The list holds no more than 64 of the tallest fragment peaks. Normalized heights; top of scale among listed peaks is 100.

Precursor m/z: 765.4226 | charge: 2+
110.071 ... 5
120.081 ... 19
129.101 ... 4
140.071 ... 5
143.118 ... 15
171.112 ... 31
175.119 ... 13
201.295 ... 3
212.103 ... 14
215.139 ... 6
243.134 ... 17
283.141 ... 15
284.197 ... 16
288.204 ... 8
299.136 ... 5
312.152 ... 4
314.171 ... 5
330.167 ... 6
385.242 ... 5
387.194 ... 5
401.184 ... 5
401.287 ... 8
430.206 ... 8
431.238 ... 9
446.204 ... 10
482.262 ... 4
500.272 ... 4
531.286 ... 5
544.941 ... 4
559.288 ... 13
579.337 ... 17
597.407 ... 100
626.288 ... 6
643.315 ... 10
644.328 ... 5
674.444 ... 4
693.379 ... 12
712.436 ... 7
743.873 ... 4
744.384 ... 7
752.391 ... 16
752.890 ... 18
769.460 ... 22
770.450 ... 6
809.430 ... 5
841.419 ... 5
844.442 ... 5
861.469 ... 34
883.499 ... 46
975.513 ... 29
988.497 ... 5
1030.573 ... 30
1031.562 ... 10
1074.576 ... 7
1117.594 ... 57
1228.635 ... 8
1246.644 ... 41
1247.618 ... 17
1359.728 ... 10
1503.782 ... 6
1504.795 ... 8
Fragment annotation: 175.119 y1+, 288.204 y2+, 401.287 y3+, 597.407 y5+, 712.436 y6+, 769.460 y7+, 883.499 y8+, 1030.573 y9+, 1117.594 y10+, 1246.644 y11+, 1359.728 y12+, 171.112 b2+, 284.197 b3+, 500.272 b5+, 1228.635 y11-H2O+, 482.262 b5-H2O+, 143.118 a2+, 215.139 int(IE-CO), 243.134 int(IE), 330.167 int(IES), 120.081 immonium F
Peptide: AVIESFNGDPVIIR (confidence 99%)
Mods: none
Molecular formula: C69H112N18O21
Calculated mass: 1528.8249 Da
Intensity explained: 57%
Protein match: Phosphoenolpyruvate-protein phosphotransferase (ptsP, A0A4P9CE02)
Residues: 318-331
Precursor neutral mass: 1528.831 Da
Order taken from the database: A1-V2, P10-V11
Probably mixed in: ETPNSFIPGQFVNPANPAVHR/3 at m/z 764.72, with 579.337 y5+, 693.379 y6+, 861.469 y8+, 975.513 y9+, 1074.576 y10+, 1503.782 y14+

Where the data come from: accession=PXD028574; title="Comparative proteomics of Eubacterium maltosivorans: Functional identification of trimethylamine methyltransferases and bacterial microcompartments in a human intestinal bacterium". The sample originates from Eubacterium maltosivorans. Cell pellets were sonicated, reduced (DTT), denatured (urea), alkylated (acrylamide), cleaned up by PAC on speedbeads, trypsin-digested overnight; peptides analysed by nanoLC-MS/MS on an Orbitrap Exploris 480. Sample details: material: cells; medium: basal medium with 2.5 g/L peptone and 2.5 g/L yeast extract; time: late exponential phase. The digest was prepared with trypsin. Acquired on Orbitrap Exploris 480 with HCD.